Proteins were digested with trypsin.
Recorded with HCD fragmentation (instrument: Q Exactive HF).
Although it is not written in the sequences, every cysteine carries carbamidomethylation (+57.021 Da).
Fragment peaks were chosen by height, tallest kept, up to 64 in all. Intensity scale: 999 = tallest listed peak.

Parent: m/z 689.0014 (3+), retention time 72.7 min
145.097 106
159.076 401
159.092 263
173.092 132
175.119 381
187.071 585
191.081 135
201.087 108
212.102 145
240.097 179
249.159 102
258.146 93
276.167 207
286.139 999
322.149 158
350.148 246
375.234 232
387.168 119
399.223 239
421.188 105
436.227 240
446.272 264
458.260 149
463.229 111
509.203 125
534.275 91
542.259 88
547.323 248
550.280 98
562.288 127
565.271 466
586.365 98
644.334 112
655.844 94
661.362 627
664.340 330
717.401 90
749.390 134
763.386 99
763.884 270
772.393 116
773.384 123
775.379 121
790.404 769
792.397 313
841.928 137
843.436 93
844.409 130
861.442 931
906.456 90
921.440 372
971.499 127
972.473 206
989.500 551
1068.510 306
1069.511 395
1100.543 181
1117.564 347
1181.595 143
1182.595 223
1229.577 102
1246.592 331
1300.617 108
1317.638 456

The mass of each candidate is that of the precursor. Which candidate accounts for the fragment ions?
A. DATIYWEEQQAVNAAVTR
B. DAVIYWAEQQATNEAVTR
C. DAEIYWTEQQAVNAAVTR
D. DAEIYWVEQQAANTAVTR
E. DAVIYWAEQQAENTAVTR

Select E (DAVIYWAEQQAENTAVTR).

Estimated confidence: secure, 99%
Peak identities: 145.097 is int. TA-28 | 159.076 is a2 | 159.092 is Imm-W | 173.092 is int. TA | 175.119 is y1 | 187.071 is b2 | 201.087 is int. AE | 258.146 is a3 | 276.167 is y2 | 286.139 is b3 | 350.148 is int. YW | 375.234 is y3 | 387.168 is int. WAE | 399.223 is b4 | 421.188 is int. YWA | 446.272 is y4 | 547.323 is y5 | 550.280 is y10-18^2+ | 562.288 is b5 | 644.334 is y6-17 | 661.362 is y6 | 772.393 is y7-18 | 773.384 is y7-17 | 790.404 is y7 | 843.436 is y8-18 | 844.409 is y8-17 | 861.442 is y8 | 972.473 is y9-17 | 989.500 is y9 | 1117.564 is y10 | 1229.577 is y11-17 | 1246.592 is y11 | 1300.617 is y12-17 | 1317.638 is y12